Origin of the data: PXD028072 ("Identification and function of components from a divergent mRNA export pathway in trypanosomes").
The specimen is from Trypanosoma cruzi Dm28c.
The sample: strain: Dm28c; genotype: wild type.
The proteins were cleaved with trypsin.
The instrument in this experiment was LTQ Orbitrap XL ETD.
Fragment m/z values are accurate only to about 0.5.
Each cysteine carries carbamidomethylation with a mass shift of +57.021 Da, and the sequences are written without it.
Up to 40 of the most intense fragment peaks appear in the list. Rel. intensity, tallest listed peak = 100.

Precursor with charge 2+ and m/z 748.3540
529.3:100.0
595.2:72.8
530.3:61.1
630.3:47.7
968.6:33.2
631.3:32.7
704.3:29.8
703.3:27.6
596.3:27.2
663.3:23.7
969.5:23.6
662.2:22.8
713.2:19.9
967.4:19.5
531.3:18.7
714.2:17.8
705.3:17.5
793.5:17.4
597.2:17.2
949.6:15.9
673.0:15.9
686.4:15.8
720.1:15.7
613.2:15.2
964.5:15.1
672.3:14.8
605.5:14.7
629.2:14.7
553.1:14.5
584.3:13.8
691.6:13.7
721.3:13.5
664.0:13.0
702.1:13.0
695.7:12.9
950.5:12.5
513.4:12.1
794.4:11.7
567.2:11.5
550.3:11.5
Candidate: AGISGM(ox)AVYTPPCR (good, 90%)
Mods: oxidation on M6 | Formula: C63H102N18O20S2 | Calculated monoisotopic mass: 1494.6959 Da | Intensity explained: 23% | Cleavages seen: 4 of 13 | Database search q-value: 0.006 | Source protein: Hydroxymethylglutaryl-coenzyme A synthase N-terminal domain-containing protein (TCDM_09531, V5B9Q1)
Annotation:
mz,ion
529.3,y(4)
630.3,y(5) +T
584.3,y(10) 2+
703.3,b(8)
967.4,b(10) +YT